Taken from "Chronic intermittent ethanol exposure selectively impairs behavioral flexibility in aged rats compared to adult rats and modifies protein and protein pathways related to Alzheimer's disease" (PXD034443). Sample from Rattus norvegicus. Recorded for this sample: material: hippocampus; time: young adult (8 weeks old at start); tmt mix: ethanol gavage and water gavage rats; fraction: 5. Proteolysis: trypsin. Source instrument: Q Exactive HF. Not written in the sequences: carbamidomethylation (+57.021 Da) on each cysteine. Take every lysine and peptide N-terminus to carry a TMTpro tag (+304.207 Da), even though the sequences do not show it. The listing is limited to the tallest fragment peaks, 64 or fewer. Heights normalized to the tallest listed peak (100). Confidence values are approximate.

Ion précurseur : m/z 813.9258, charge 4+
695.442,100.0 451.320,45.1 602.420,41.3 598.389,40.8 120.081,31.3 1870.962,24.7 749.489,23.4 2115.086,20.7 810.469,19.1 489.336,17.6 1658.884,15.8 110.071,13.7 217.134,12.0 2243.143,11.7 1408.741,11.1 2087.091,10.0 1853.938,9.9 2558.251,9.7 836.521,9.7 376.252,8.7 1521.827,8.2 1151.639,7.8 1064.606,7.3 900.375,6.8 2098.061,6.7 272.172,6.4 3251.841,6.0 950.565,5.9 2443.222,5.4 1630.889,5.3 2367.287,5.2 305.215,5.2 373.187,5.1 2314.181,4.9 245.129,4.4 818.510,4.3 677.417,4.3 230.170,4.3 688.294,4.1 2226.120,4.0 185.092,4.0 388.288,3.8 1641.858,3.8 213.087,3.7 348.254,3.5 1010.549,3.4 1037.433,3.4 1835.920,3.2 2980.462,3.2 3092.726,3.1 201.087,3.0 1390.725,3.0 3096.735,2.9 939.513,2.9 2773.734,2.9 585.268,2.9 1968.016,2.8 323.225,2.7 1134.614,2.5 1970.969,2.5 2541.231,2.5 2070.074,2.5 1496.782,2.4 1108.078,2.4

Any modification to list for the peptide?
No modification to report.

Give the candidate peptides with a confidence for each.
ALLFSNNSQELHPDPFQAEDPFK
Confidence: 99%
Other possibilities: n/a

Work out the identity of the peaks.
  110.071 imm H
  120.081 imm F
  185.092 int(PD-CO)
  201.087 int(AE)
  213.087 int(PD)
  217.134 int(PF-CO)
  245.129 int(PF)
  305.215 cleaved tag
  348.254 a1
  373.187 int(PFQ)
  376.252 b1
  451.320 y1
  489.336 b2
  585.268 int(PDPFQ)
  598.389 y2
  602.420 b3
  688.294 int(PFQAED)
  695.442 y3
  749.489 b4
  810.469 y4
  818.510 b5-H2O
  836.521 b5
  939.513 y5
  950.565 b6
  1010.549 y6
  1064.606 b7
  1134.614 b8-NH3
  1151.639 b8
  1390.725 b10-H2O
  1408.741 b10
  1521.827 b11
  1630.889 a12
  1641.858 b12-NH3
  1658.884 b12
  1853.938 b14-NH3
  1870.962 b14
  1968.016 b15
  2087.091 a16
  2098.061 b16-NH3
  2115.086 b16
  2226.120 b17-NH3
  2243.143 b17
  2314.181 b18
  2443.222 b19
  2541.231 b20-NH3
  2558.251 b20